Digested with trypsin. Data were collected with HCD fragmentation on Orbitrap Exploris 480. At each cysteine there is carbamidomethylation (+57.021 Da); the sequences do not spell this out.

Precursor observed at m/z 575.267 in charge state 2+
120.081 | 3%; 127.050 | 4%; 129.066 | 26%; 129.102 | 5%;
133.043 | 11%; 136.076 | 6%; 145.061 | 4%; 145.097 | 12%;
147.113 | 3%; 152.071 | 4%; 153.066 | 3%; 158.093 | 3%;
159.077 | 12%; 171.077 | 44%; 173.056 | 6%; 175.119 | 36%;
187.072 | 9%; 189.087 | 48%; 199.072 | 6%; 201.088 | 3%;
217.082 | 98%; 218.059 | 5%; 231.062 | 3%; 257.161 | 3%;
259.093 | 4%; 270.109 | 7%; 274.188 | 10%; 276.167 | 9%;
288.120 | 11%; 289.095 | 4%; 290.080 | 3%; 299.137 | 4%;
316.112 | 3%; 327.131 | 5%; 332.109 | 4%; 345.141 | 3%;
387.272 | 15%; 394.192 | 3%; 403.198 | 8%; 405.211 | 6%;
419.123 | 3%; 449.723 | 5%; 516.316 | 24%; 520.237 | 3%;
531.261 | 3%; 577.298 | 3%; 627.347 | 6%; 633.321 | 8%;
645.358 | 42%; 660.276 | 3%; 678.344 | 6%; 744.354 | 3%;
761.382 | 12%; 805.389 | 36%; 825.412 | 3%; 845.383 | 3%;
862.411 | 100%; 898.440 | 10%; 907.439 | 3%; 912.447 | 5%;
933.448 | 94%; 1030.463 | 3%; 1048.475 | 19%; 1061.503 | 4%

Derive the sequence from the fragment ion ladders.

The neutral mass calculated from the precursor m/z 575.267 and charge 2+ is 1148.519 Da.

y series read C-terminus first; origin at water plus a proton (19.018):
y1 175.119: +156.101 = R
y2 274.188: +99.069 = V
y3 387.272: +113.084 = L/I
y4 516.316: +129.044 = E
y5 645.358: +129.042 = E
y6 805.389: +160.031 = C(+57.02)
y7 862.411: +57.022 = G
y8 933.448: +71.037 = A
y9 1048.475: +115.027 = D
Difference between MH+ and the last y ion: 101.05 = T

b ions: N-terminus first, starting mass one proton (1.007):
b2 217.082: +216.075 = a gap that may be D + T, or E + S (this step gives no order)
b3 288.120: +71.038 = A
b4 345.141: +57.021 = G

The sequence assigned to this spectrum is TDAGCEELVR, and its computed mass is 1148.513 Da. The mass differences alone cannot distinguish L from I.

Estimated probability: 0.99
Fragment matches:
internal AG 129.066
C(cam) immonium 133.043
y1-17 158.093
internal DA-28 159.077
y1 175.119
internal DA 187.072
a2 189.087
b2-18 199.072
b2 217.082
internal GC 218.059
y2-17 257.161
internal EE 259.093
b3-18 270.109
y2 274.188
b3 288.120
internal AGC 289.095
internal CE 290.080
b4-18 327.131
b4 345.141
y3 387.272
y6-18^2 394.192
y6^2 403.198
internal CEE 419.123
y4 516.316
y5-18 627.347
y5 645.358
y6 805.389
y7-17 845.383
y7 862.411
y8 933.448
y9-18 1030.463
y9 1048.475
Probably co-isolated: TDDAEEYHQLDETR (3+), giving y2 276.167, b3 332.109, y3 405.211, y4 520.237, y5 633.321, y6 761.382, y7 898.440, y8 1061.503